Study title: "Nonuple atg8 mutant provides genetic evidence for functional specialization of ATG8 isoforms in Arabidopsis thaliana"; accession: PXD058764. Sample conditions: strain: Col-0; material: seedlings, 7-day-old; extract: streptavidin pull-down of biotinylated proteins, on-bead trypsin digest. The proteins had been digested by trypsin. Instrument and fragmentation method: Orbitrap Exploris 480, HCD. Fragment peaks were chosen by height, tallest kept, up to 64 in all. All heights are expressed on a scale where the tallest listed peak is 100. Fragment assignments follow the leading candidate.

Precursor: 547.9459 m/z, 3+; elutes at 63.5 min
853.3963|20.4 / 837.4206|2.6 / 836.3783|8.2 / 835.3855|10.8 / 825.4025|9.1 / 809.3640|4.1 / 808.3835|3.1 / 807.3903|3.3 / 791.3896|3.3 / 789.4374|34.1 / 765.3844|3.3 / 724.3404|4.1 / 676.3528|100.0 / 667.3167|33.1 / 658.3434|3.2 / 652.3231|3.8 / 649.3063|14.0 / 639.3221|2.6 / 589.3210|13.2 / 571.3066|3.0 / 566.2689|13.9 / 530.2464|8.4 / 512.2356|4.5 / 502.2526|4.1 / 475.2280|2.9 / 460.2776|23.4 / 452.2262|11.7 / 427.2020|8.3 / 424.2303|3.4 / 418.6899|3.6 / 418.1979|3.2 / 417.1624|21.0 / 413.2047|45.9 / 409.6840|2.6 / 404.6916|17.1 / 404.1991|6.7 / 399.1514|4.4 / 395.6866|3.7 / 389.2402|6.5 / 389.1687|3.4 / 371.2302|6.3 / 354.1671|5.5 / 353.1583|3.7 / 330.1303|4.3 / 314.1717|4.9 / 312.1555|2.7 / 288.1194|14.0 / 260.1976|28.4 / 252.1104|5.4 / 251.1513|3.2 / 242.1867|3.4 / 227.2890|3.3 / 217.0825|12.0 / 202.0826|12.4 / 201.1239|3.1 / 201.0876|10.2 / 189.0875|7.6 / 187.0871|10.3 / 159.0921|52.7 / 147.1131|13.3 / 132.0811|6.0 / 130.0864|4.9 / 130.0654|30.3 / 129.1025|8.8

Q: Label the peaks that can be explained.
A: 147.1131 (y1) | 260.1976 (y2) | 389.2402 (y3) | 460.2776 (y4) | 589.3210 (y5) | 676.3528 (y6) | 789.4374 (y7) | 202.0826 (b2) | 452.2262 (b4) | 566.2689 (b5) | 667.3167 (b6) | 853.3963 (b7) | 427.2020 (b7^2+) | 129.1025 (y1-18) | 130.0864 (y1-17) | 242.1867 (y2-18) | 371.2302 (y3-18) | 571.3066 (y5-18) | 658.3434 (y6-18) | 649.3063 (b6-18) | 835.3855 (b7-18) | 836.3783 (b7-17) | 418.1979 (b7-18^2+) | 418.6899 (b7-17^2+) | 475.2280 (b8-17^2+) | 424.2303 (a4) | 639.3221 (a6) | 825.4025 (a7) | 189.0875 (internal SE-28) | 201.0876 (internal EA) | 201.1239 (internal IS) | 217.0825 (internal SE) | 251.1513 (internal IH) | 252.1104 (internal HN) | 288.1194 (internal SEA) | 314.1717 (internal AEL) | 330.1303 (internal EAE) | 353.1583 (internal HNT) | 417.1624 (internal SEAE) | 159.0921 (Imm-W)

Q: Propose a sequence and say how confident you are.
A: SNIHNTWISEAELK
Confidence: 0.99
Alternative assignments: none close

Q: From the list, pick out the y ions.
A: y1, y2, y3, y4, y5, y6 and y7.

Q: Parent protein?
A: Protein CHROMATIN REMODELING 4 (CHR4, F4KBP5), residues 561 to 574 (shared; other genes: 3).

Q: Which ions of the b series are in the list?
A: b2, b4, b5, b6 and b7.